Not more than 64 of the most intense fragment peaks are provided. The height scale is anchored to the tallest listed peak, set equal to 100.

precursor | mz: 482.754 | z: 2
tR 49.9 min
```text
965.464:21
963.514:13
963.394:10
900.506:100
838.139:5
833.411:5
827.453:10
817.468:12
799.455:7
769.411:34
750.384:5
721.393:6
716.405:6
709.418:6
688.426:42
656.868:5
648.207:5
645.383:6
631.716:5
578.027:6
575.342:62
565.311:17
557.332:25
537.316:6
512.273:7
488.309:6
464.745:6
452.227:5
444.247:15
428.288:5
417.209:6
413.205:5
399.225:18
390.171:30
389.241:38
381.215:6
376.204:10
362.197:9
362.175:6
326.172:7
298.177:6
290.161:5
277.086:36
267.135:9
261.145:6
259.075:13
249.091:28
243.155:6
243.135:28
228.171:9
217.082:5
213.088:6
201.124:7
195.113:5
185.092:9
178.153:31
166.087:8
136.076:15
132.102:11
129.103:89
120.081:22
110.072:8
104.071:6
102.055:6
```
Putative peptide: M(ox)EISVKEL, probability 0.99
Explained intensity: 46%; Cleavages seen: 7 of 7; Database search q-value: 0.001; Source protein: Calpain-1 catalytic subunit (CAPN1, P07384); Location: 559-566; Organism: Homo sapiens; Precursor neutral mass: 963.493 Da; Residues whose order the peaks leave open: none
Labelled peaks: 102.055: imm E, 132.102: y1+, 213.088: b2-CH4SO+, 243.135: y2-H2O+, 249.091: a2+, 259.075: b2-H2O+, 261.145: y2+, 277.086: b2+, 326.172: b3-CH4SO+, 362.175: a3+, 389.241: y3+, 390.171: b3+, 413.205: b4-CH4SO+, 417.209: b7++, 428.288: int. ISVK, 444.247: int. SVKE, 488.309: y4+, 512.273: b5-CH4SO+, 557.332: y5-H2O+, 575.342: y5+, 688.426: y6+, 769.411: b7-CH4SO+, 799.455: y7-H2O+, 817.468: y7+, 833.411: b7+

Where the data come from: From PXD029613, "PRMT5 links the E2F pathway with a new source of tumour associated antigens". This one is from Homo sapiens. Conditions of this sample: strain: HCT116; material: colon cancer cells. Which protease was used? None; the peptides were measured undigested. Spectra from Orbitrap Fusion Lumos.